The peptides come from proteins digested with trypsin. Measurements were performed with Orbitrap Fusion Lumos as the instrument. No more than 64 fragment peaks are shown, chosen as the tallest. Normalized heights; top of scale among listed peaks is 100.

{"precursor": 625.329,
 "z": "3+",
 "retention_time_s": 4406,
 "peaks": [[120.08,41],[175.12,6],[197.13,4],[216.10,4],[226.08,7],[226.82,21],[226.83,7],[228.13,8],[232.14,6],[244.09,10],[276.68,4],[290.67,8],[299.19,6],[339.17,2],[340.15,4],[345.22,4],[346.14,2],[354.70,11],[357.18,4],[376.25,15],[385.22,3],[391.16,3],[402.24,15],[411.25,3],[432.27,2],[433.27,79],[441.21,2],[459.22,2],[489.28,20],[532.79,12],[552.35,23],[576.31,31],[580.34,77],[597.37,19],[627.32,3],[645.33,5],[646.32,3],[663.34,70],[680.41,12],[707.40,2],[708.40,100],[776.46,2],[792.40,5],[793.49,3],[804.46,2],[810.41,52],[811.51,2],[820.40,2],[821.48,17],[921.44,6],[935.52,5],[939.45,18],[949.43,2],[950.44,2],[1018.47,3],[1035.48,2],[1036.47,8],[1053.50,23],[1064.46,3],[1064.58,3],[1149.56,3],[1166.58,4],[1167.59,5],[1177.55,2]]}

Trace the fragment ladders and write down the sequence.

At charge 3+, a precursor m/z of 625.329 gives a neutral mass of 1872.965 Da.

y ladder, starting at 19.018 for water plus a proton, read from the C-terminus:
y1 175.12: +156.10 = R
y2 232.14: +57.02 = G
y3 345.22: +113.08 = L/I
y4 402.24: +57.02 = G
y5 489.28: +87.04 = S
y6 576.31: +87.03 = S
y7 663.34: +87.03 = S
y8 810.41: +147.07 = F
y9 939.45: +129.04 = E
y10 1053.50: +114.05 = N
y11 1166.58: +113.08 = L/I
From the final y ion to the whole peptide (MH+): 707.39 = residues not identified by this step

b series, N-terminal end first, starting from the mass of a proton (1.007):
b1 376.25: +375.24 = A with the terminal +304.21
b2 433.27: +57.02 = G
b3 580.34: +147.07 = F
b4 708.40: +128.06 = Q
b5 821.48: +113.08 = L/I
b6 935.52: +114.04 = N
b7 1064.58: +129.06 = E

The spectrum matches (+304.21)-AGFQLNEFSSSGLGR, whose calculated mass is 1872.965 Da. The masses do not tell L from I, so that choice is not read from the ladders.

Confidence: 99%
Fragment annotation: 120.08 -> immonium F, 175.12 -> y1, 216.10 -> NE-CO internal, 226.08 -> NE-H2O internal, 228.13 -> LN internal, 232.14 -> y2, 244.09 -> NE internal, 339.17 -> LNE-H2O internal, 345.22 -> y3, 357.18 -> LNE internal, 376.25 -> b1, 385.22 -> y4-NH3, 391.16 -> NEF internal, 402.24 -> y4, 433.27 -> b2, 489.28 -> y5, 552.35 -> a3, 576.31 -> y6, 580.34 -> b3, 645.33 -> y7-H2O, 663.34 -> y7, 680.41 -> a4, 708.40 -> b4, 792.40 -> y8-H2O, 793.49 -> a5, 804.46 -> b5-NH3, 810.41 -> y8, 821.48 -> b5, 921.44 -> y9-H2O, 935.52 -> b6, 939.45 -> y9, 1035.48 -> y10-H2O, 1036.47 -> y10-NH3, 1053.50 -> y10, 1064.58 -> b7, 1149.56 -> y11-NH3, 1166.58 -> y11, 1167.59 -> y11 iso1